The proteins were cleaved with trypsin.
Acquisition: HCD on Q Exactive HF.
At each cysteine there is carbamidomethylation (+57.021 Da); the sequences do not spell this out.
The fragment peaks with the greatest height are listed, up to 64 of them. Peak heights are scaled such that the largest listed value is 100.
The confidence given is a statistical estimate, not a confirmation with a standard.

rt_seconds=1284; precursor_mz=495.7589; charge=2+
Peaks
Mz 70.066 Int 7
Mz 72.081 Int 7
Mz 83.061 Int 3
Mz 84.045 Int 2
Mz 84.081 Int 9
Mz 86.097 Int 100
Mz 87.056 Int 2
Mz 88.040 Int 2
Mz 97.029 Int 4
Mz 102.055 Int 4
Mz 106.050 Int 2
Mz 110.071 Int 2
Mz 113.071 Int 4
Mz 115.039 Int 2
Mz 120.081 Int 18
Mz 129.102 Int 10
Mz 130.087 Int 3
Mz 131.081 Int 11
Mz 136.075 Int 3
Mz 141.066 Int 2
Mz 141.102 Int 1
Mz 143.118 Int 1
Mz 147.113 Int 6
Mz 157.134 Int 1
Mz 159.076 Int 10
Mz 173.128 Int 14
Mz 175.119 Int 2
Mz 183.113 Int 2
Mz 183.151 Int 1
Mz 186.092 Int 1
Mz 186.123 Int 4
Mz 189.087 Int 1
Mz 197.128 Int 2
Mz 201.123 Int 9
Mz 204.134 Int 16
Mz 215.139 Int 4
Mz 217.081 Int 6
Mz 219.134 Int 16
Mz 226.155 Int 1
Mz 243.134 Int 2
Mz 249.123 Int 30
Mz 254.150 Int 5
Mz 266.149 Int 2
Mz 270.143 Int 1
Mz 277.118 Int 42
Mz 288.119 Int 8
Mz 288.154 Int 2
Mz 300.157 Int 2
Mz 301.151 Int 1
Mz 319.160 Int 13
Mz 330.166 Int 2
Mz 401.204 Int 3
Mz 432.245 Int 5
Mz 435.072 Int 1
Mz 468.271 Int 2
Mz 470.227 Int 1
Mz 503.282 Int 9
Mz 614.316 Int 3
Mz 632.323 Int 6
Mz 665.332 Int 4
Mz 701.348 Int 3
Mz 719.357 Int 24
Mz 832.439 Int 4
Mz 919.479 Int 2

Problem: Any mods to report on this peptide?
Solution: Modifications to report: none.

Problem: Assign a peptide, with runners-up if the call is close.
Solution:
  ASLSEALDGK (confidence 0.99)

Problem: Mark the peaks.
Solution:
y1 147.113
y2 204.134
y3 319.160
y4 432.245
y5 503.282
y6 632.323
y7 719.357
y8 832.439
y9 919.479
b2 159.076
y1-H2O 129.102
y1-NH3 130.087
y2-H2O 186.123
y3-H2O 301.151
y6-H2O 614.316
y7-H2O 701.348
b2-H2O 141.066
b3-H2O 254.150
b5-H2O 470.227
a2 131.081
internal-SL-CO 173.128
internal-SL-H2O 183.113
internal-SE-CO 189.087
internal-SL 201.123
internal-SE 217.081
internal-SLS-H2O 270.143
internal-SEA 288.119
internal-SLS 288.154
internal-ALD 300.157
internal-LSE 330.166
internal-LSEA 401.204
imm. E-H2O 84.045
imm. K-NH3 84.081
imm. L/I 86.097
imm. D 88.040
imm. E 102.055

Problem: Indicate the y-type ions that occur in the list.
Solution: y1, y2, y3, y4, y5, y6, y7, y8 and y9.

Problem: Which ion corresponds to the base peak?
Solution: m/z 86.097 is due to imm. L/I, that is, the immonium ion of leucine or isoleucine.

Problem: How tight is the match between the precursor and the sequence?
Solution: The calculated m/z equals 495.7587; accordingly, the error equals +0.3 ppm.